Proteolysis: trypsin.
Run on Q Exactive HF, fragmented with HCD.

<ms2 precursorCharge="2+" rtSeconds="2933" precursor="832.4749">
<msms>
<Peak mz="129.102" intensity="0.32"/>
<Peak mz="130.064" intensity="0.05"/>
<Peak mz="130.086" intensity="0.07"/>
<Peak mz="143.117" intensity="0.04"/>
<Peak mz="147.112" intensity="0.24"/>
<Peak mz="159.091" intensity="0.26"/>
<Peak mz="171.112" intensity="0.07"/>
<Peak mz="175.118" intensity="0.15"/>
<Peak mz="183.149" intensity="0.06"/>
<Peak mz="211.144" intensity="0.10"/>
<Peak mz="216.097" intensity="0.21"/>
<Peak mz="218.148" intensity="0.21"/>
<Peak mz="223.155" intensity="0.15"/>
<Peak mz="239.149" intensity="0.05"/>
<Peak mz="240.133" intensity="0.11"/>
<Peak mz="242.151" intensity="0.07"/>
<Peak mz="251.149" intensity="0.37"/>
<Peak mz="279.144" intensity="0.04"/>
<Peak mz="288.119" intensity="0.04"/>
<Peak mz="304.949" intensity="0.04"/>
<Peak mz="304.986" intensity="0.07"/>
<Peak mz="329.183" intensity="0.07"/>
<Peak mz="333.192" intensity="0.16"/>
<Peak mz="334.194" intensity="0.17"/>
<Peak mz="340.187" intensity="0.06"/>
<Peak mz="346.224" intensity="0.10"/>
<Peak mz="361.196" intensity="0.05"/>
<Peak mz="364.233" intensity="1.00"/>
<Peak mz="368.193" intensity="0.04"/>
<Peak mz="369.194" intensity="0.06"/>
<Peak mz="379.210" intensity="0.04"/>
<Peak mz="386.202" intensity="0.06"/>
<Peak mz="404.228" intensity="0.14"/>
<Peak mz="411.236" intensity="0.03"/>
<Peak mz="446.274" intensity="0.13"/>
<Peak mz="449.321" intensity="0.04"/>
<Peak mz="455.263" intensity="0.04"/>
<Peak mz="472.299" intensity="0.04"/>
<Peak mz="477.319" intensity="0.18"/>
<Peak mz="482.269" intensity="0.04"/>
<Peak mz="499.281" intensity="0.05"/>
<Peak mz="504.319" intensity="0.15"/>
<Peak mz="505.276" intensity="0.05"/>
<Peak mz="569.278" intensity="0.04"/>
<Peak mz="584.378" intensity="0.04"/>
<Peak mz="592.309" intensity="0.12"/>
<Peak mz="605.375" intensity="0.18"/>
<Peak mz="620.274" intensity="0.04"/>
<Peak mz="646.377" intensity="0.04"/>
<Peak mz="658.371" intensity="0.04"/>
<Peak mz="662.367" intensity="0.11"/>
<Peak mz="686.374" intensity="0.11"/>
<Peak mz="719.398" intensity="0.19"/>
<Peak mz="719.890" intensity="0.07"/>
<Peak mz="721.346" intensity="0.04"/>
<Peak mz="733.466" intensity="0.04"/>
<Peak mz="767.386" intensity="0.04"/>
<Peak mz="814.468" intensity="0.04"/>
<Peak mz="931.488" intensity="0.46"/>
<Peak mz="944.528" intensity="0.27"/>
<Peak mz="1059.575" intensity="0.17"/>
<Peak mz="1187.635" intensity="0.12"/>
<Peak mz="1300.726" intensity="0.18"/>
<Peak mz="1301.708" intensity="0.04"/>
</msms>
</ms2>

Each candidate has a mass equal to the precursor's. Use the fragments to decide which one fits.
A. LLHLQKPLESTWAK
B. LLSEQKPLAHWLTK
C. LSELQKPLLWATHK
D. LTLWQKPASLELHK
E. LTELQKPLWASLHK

Choice A (LLHLQKPLESTWAK).

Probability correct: 0.99
Ion assignments: y1 at 147.112, y2 at 218.148, y3 at 404.228, y4 at 505.276, y5 at 592.309, y6 at 721.346, y8 at 931.488, y9 at 1059.575, y10 at 1187.635, y11 at 1300.726, y12++ at 719.398, b3 at 364.233, b4 at 477.319, b5 at 605.375, b6 at 733.466, b8++ at 472.299, y1-H2O at 129.102, y1-NH3 at 130.086, b3-H2O at 346.224, a4 at 449.321, int PL-CO at 183.149, int PL at 211.144, int LH-CO at 223.155, int LQ at 242.151, int LH at 251.149, int PLE at 340.187, int HLQ at 379.210, imm. W at 159.091